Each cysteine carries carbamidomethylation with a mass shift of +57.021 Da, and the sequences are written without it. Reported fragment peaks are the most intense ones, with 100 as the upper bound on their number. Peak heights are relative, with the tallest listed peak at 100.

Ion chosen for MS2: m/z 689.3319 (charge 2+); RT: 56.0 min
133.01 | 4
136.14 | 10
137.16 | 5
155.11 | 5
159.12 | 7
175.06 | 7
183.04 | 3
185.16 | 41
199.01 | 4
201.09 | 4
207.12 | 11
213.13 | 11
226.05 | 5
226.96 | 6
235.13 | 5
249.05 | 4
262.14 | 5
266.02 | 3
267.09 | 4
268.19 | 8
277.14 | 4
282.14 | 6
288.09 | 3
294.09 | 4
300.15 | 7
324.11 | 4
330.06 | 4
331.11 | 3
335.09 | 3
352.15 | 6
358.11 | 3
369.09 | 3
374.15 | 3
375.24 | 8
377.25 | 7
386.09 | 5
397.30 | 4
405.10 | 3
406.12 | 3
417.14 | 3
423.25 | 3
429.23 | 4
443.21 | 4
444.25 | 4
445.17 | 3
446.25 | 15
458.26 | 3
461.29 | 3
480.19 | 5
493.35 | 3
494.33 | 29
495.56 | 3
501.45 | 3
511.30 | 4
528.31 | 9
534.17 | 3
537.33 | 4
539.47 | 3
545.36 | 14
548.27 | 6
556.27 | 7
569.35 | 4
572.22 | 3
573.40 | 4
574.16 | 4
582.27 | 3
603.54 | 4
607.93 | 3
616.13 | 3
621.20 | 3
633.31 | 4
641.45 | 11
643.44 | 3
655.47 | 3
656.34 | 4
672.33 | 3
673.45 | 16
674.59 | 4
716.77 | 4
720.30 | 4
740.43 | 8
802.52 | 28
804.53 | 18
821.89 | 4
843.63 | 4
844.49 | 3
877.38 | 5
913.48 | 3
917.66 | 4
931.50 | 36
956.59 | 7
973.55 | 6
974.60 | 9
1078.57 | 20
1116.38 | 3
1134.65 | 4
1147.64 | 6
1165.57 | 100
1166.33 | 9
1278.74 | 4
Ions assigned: 155.11 y1 +K[Label:13C(6)15N(2)], 268.19 y2 +I, 397.30 y3 +E, 494.33 y4 +P, 641.45 y5 +F, 804.53 y6 +Y, 917.66 y7 +I, 974.60 y8 +G, 1134.65 y9 +C, 461.29 b4, 956.59 y8-H2O, 226.05 b2-H2O, 386.09 b3-H2O, 443.21 b4-H2O, 556.27 b5-H2O, 720.30 b6-NH3, 136.14 imm Y
Best hit: ENCGIYFPEIK[Label:13C(6)15N(2)]
Confidence: 99%
Chemical formula: C56[13C]6H92N12[15N]2O19S
Matched intensity: 19%
Bond coverage: 9 of 10
Protein match: 5'-nucleotidase domain-containing protein 1 (NT5DC1, Q5TFE4)
Position in protein: 177-187
Species: Homo sapiens
Order taken from the database: E1-N2

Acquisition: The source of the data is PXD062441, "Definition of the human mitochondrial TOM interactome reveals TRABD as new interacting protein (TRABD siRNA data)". Organism: Homo sapiens. Cleaved with trypsin. Run on Orbitrap Ascend, fragmented with HCD. Fragment m/z values are accurate only to about 0.5.